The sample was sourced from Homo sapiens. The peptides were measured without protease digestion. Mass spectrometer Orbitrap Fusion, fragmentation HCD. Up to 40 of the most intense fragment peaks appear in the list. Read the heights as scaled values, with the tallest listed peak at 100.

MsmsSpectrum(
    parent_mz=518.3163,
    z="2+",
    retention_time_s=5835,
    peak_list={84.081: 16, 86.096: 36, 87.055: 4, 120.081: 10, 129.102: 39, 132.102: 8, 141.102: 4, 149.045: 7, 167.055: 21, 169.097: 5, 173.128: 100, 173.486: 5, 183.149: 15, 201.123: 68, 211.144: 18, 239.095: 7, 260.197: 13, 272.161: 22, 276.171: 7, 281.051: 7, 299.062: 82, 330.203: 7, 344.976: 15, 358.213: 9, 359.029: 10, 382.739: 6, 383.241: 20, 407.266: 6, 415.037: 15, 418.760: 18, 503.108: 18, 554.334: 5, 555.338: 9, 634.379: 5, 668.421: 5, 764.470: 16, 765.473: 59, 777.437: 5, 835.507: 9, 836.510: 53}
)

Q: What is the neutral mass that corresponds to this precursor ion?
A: 1034.618 Da. Working: subtract the proton mass 1.00728 from the m/z, then multiply by 2.

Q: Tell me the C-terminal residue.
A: Leucine or isoleucine, L/I.

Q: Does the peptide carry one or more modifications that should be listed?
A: No, none.

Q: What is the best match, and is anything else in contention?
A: SLAPLFFKL
How sure: almost certain

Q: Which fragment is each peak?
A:
K-NH3 immonium: 84.081
L/I immonium: 86.096
F immonium: 120.081
y1+: 132.102
a2+: 173.128
b2+: 201.123
y2+: 260.197
b3+: 272.161
int(PLF): 358.213
y6++: 382.739
y3+: 407.266
y4+: 554.334
y6+: 764.470
y7+: 835.507